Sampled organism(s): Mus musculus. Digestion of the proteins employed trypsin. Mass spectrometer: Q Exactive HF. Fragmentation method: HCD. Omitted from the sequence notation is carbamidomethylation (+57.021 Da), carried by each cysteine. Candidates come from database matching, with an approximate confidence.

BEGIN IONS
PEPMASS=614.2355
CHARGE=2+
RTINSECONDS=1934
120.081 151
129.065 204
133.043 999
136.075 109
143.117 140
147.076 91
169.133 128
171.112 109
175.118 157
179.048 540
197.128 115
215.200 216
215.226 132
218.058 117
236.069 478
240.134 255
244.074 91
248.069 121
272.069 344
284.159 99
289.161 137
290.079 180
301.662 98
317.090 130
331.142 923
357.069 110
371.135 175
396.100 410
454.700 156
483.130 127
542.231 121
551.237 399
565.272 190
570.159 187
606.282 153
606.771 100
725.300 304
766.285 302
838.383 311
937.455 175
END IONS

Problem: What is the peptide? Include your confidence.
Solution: GLCMPVSSCGC - 99%

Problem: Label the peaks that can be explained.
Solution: y(1) 179.048, y(2) 236.069, y(3) 396.100, y(4) 483.130, y(5) 570.159, y(7) 766.285, b(2) 171.112, b(3) 331.142, y(2)-H2O 218.058, a(2) 143.117, internal PVS 284.159, immonium C(cam) 133.043